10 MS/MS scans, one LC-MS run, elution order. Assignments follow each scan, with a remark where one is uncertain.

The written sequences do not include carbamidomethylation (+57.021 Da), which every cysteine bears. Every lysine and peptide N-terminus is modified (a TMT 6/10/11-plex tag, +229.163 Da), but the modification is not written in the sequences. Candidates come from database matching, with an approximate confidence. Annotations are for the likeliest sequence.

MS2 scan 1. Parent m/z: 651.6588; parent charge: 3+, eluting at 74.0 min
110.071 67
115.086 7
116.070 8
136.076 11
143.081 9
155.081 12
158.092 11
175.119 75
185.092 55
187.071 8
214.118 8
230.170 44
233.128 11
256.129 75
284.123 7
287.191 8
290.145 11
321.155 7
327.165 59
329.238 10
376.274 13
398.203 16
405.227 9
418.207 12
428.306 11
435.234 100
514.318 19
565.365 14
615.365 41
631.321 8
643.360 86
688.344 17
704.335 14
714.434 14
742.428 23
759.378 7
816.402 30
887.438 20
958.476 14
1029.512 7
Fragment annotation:
175.119: y1
435.234: y3
704.335: y6
287.191: b1
514.318: b4
643.360: b5
742.428: b6
158.092: y1-NH3
321.155: y2-NH3
418.207: y3-NH3
615.365: a5
714.434: a6
155.081: PG internal
187.071: GE internal
284.123: Q[Deamidated]GP internal
110.071: immonium H
136.076: immonium Y
230.170: intact tag
Proposed sequence: GLGGEVPGSHQ[Deamidated]GPDPYR
ID confidence: fair
Lower-ranked matches: GLGGEVPGSHQGPDPYR selected as M+1 [speculative]

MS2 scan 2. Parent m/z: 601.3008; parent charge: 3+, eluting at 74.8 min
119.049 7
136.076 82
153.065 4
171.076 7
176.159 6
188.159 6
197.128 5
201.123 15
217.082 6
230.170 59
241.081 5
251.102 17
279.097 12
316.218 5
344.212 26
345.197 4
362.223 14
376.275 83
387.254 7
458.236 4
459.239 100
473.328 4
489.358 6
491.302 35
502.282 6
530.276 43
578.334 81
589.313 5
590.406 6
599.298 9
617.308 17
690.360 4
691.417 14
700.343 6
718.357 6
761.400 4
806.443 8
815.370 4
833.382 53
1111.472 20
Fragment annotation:
376.275: y1
491.302: y2
578.334: y3
691.417: y4
806.443: y5
344.212: b1
459.239: b2
530.276: b3
617.308: b4
718.357: b5
833.382: b6
1111.472: b8
599.298: b4-H2O
700.343: b5-H2O
815.370: b6-H2O
316.218: a1
502.282: a3
589.313: a4
690.360: a5
201.123: LS internal
217.082: TD internal
251.102: DY-CO internal
279.097: DY internal
136.076: immonium Y
230.170: intact tag
Proposed sequence: NN[Deamidated]ASTDYDLSDK
ID confidence: fair
Lower-ranked matches: N[Deamidated]NASTDYDLSDK [speculative]

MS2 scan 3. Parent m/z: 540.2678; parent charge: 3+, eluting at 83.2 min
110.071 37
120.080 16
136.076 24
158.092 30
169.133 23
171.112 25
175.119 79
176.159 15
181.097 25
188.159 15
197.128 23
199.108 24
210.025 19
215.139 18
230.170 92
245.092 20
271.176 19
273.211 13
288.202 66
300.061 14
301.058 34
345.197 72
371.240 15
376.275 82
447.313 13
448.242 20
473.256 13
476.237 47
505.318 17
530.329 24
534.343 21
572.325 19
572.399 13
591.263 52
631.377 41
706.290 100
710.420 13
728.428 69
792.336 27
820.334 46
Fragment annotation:
175.119: y1
288.202: y2
530.329: y4
631.377: y5
728.428: y6
345.197: b1
476.237: b2
591.263: b3
706.290: b4
820.334: b5
158.092: y1-NH3
271.176: y2-NH3
710.420: y6-H2O
448.242: a2
792.336: a5
171.112: PT-CO internal
181.097: PT-H2O internal
197.128: TI-H2O internal
199.108: PT internal
215.139: TI internal
230.170: intact tag
Proposed sequence: DMN[Deamidated]DNAPTIEIR
ID confidence: firm
Monoisotopic mass: 1617.7871 Da
Precursor error: -3.4 ppm
Explained intensity: 68%
Backbone bonds with an ion: 10 of 11
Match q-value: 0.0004

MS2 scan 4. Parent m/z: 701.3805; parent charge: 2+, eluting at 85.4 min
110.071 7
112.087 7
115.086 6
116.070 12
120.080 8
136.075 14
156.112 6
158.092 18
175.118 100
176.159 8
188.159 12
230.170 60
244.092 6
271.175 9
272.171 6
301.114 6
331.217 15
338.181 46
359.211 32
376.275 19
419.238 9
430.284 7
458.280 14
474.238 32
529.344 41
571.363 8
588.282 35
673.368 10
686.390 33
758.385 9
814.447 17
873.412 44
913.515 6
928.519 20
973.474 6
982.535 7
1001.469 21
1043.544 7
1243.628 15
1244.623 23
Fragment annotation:
175.118: y1
529.344: y4
928.519: y8
1043.544: y9
359.211: b1
474.238: b2
588.282: b3
758.385: b5
873.412: b6
1001.469: b7
158.092: y1-NH3
271.175: y2-NH3
331.217: a1
973.474: a7
244.092: N[Deamidated]Q internal
301.114: GN[Deamidated]Q internal
112.087: immonium R-NH3
230.170: intact tag
Proposed sequence: EDNIGN[Deamidated]QLLR
ID confidence: firm
Monoisotopic mass: 1400.7462 Da
Precursor error: +0.1 ppm
Explained intensity: 61%
Backbone bonds with an ion: 7 of 9
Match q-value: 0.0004

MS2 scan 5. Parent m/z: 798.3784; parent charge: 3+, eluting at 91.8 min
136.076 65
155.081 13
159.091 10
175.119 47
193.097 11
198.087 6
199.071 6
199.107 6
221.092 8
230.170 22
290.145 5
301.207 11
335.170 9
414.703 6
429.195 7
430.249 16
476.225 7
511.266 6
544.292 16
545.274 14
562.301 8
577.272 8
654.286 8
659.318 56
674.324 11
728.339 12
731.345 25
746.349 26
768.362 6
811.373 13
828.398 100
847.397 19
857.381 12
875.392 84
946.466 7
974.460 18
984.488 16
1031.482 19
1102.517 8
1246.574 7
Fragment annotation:
175.119: y1
290.145: y2
476.225: y3
577.272: y4
674.324: y5
731.345: y6
828.398: y7
414.703: y7++
984.488: y9
301.207: b1
430.249: b2
544.292: b3
659.318: b4
746.349: b5
875.392: b6
974.460: b7
1031.482: b8
1102.517: b9
1246.574: b11
811.373: y7-NH3
728.339: b5-H2O
857.381: b6-H2O
847.397: a6
946.466: a7
155.081: PG internal
193.097: GY-CO internal
199.107: PT internal
221.092: GY internal
654.286: PGPTWD internal
136.076: immonium Y
159.091: immonium W
230.170: intact tag
Proposed sequence: AENN[Deamidated]SEVGASGYGVPGPTWDR
ID confidence: fair
Lower-ranked matches: AEN[Deamidated]NSEVGASGYGVPGPTWDR [speculative]

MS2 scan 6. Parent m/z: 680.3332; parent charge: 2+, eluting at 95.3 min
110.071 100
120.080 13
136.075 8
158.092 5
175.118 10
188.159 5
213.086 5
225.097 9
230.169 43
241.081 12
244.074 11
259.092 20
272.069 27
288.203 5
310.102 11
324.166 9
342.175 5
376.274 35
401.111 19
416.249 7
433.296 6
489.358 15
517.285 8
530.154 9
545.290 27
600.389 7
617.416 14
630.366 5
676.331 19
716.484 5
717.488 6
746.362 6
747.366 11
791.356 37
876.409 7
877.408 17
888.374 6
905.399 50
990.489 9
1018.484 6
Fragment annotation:
342.175: y3
416.249: b1
545.290: b2
676.331: b3
791.356: b4
905.399: b5
1018.484: b6
324.166: y3-H2O
888.374: b5-NH3
877.408: a5
990.489: a6
225.097: HS internal
110.071: immonium H
230.169: intact tag
Proposed sequence: WEMN[Deamidated]NIHSV
ID confidence: good
Lower-ranked matches: WEMNN[Deamidated]IHSV [speculative]
Monoisotopic mass: 1358.6492 Da
Precursor error: +2.0 ppm
Explained intensity: 55%
Backbone bonds with an ion: 6 of 8
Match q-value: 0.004

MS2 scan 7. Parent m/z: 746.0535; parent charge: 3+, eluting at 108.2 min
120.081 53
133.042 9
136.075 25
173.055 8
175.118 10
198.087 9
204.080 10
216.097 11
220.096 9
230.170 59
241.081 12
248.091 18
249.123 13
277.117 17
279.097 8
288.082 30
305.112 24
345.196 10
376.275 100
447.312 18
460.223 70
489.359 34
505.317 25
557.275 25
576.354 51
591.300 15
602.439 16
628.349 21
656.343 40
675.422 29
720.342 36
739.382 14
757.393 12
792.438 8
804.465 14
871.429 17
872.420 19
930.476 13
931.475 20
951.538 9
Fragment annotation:
376.275: y1
505.317: y2
576.354: y3
675.422: y4
804.465: y5
951.538: y6
345.196: b1
460.223: b2
557.275: b3
656.343: b4
757.393: b5
871.429: b6
739.382: b5-H2O
628.349: a4
198.087: TN-H2O internal
216.097: TN internal
249.123: FE-CO internal
277.117: FE internal
120.081: immonium F
230.170: intact tag
Proposed sequence: DDPVTNLN[Deamidated]N[Deamidated]AFEVAEK
ID confidence: speculative
Lower-ranked matches: DDPVTN[Deamidated]LN[Deamidated]NAFEVAEK [speculative]; DDPVTN[Deamidated]LNN[Deamidated]AFEVAEK [speculative]; DDPVTNLNN[Deamidated]AFEVAEK selected as M+1 [speculative]

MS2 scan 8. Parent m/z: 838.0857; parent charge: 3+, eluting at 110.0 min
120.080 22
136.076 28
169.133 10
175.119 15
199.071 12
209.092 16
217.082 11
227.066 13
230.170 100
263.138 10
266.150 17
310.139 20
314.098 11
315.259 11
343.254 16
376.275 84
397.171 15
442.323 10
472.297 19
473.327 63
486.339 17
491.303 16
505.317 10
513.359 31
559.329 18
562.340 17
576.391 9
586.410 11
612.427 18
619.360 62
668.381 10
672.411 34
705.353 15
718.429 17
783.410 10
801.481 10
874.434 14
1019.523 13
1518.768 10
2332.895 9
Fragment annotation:
376.275: y1
505.317: y2
668.381: y3
783.410: y4
442.323: b2
513.359: b3
612.427: b4
136.076: immonium Y
230.170: intact tag
Proposed sequence: VLAVN[Deamidated]QEN[Deamidated]EQLMEDYEK
ID confidence: tentative
Lower-ranked matches: VLAVNQEN[Deamidated]EQ[Deamidated]LMEDYEK [speculative]; VLAVNQ[Deamidated]EN[Deamidated]EQLMEDYEK [speculative]; VLAVN[Deamidated]QENEQ[Deamidated]LMEDYEK [speculative]

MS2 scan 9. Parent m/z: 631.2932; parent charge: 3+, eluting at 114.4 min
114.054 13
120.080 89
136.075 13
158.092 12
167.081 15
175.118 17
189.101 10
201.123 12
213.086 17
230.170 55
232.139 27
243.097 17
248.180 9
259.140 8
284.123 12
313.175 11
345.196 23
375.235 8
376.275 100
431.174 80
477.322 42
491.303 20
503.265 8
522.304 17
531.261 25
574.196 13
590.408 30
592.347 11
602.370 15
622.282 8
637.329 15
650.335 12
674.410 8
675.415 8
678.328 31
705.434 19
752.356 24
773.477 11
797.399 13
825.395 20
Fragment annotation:
175.118: y1
375.235: y3
522.304: y4
637.329: y5
752.356: y6
345.196: b1
531.261: b3
678.328: b4
825.395: b5
158.092: y1-NH3
259.140: y2-NH3
503.265: a3
650.335: a4
797.399: a5
120.080: immonium F
230.170: intact tag
Proposed sequence: N[Deamidated]GEFFMSPN[Deamidated]DFVTR
ID confidence: firm
Monoisotopic mass: 1890.8661 Da
Precursor error: -4.4 ppm
Explained intensity: 42%
Backbone bonds with an ion: 9 of 13
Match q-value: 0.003

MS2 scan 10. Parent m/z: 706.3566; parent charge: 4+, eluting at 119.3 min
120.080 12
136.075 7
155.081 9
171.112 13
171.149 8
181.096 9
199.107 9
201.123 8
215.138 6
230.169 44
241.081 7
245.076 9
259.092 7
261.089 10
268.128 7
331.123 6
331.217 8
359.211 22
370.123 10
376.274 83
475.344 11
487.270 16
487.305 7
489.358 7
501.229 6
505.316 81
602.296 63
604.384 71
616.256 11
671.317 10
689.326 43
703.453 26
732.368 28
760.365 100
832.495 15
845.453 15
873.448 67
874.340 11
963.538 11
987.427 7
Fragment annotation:
376.274: y1
505.316: y2
604.384: y3
703.453: y4
832.495: y5
963.538: y6
359.211: b1
487.270: b2
602.296: b3
689.326: b4
760.365: b5
873.448: b6
487.305: y2-H2O
671.317: b4-H2O
331.217: a1
732.368: a5
845.453: a6
171.112: PT-CO internal
181.096: PT-H2O internal
199.107: PT internal
241.081: EE-H2O internal
245.076: DE internal
259.092: EE internal
261.089: ME internal
331.123: QN[Deamidated]S internal
501.229: PTSSQ internal
616.256: PTSSQD internal
230.169: intact tag
Proposed sequence: EQN[Deamidated]SALPTSSQDEELMEVVEK
ID confidence: firm
Monoisotopic mass: 2821.3945 Da
Precursor error: +1.0 ppm
Explained intensity: 89%
Backbone bonds with an ion: 12 of 20
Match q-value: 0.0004

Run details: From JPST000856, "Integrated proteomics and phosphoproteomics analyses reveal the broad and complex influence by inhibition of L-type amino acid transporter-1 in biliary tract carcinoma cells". The specimen is from Homo sapiens. The sample: strain: KKU-213; material: biliary tract cancer cells; extract: whole proteome. Proteins were subjected to digestion with trypsin. MS instrument: Q Exactive.